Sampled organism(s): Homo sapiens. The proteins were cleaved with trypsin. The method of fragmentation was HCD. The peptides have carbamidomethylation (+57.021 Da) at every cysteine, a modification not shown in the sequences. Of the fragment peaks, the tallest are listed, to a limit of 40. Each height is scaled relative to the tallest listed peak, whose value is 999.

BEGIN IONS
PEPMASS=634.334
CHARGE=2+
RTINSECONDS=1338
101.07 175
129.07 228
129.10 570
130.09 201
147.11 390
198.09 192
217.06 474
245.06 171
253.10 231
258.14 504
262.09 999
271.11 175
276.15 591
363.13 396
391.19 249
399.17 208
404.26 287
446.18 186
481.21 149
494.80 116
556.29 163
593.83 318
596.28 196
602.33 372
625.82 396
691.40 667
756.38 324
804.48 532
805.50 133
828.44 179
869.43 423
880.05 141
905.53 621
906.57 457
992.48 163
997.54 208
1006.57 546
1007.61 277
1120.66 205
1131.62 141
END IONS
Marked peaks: 129.10 is y1-18; 130.09 is y1-17; 147.11 is y1; 198.09 is b2-64; 245.06 is b2-17; 258.14 is y2-18; 262.09 is b2; 276.15 is y2; 363.13 is b3; 602.33 is precursor-64^2; 625.82 is precursor-17^2; 691.40 is y6; 804.48 is y7; 905.53 is y8; 1006.57 is y9
Sequence: M(ox)NTTLSSLKEK (very high, 99%)
Theoretical neutral mass: 1266.6490 Da; Bond coverage: 6 of 10; Source protein: Cytosolic phospholipase A2 (PLA2G4A, P47712); Position in protein: 308-318; Precursor neutral mass: 1266.653 Da